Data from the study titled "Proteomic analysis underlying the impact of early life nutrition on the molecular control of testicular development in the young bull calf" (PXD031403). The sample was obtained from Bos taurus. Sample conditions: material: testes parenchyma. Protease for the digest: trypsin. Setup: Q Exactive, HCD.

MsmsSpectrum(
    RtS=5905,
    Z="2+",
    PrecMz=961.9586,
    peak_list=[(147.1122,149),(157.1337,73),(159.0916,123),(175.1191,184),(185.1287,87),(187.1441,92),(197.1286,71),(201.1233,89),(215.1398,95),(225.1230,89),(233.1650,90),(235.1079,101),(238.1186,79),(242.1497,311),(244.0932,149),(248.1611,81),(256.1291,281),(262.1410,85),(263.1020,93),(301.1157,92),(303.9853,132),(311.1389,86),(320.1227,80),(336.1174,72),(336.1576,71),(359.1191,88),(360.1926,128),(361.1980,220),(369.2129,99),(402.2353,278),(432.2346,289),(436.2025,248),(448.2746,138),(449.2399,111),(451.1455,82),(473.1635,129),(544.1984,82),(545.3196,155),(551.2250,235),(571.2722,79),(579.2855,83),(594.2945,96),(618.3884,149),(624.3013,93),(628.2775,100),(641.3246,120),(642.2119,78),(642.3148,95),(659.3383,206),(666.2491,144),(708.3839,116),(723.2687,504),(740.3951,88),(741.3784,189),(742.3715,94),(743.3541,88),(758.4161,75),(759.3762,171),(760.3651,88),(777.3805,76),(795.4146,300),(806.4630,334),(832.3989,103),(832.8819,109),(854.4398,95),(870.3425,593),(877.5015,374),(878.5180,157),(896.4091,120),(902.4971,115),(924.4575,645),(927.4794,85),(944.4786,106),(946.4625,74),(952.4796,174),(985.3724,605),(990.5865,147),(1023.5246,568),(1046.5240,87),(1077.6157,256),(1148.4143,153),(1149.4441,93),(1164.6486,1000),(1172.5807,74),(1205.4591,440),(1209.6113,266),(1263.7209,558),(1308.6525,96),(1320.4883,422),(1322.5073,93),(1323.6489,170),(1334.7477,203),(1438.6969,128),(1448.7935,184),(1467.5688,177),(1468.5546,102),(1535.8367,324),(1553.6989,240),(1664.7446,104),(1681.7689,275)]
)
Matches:
* LQQDDNWVESYLAWR (confidence 0.99)
Modifications: none
Error: +3.5 ppm
Bond coverage: 12 of 14
Protein: Motile sperm domain containing 2 (MOSPD2, A0AAA9T770)
Taxon: Bos taurus
Order not shown by the fragments: L1-Q2
Matched peaks: 924.4575 -> y7 | 1023.5246 -> y8 | 242.1497 -> b2 | 795.4146 -> y6 | 432.2346 -> y3 | 1681.7689 -> y13 | 1209.6113 -> y9 | 1553.6989 -> y12 | 361.1980 -> y2 | 175.1191 -> y1 | 1323.6489 -> y10 | 545.3196 -> y4 | 473.1635 -> QDDN internal | 159.0916 -> immonium W | 896.4091 -> y14-H2O++ | 708.3839 -> y5 | 1664.7446 -> y13-NH3 | 225.1230 -> b2-NH3 | 359.1191 -> QDD internal
Likely also present: ATTLSNAVSSLASTGLSLTK, charge 2, m/z 961.53; its peaks: 147.1122 -> y1 | 248.1611 -> y2 | 448.2746 -> y4 | 659.3383 -> b7 | 806.4630 -> y8 | 877.5015 -> y9 | 990.5865 -> y10 | 1077.6157 -> y11 | 1164.6486 -> y12 | 1263.7209 -> y13 | 1334.7477 -> y14 | 1448.7935 -> y15 | 1535.8367 -> y16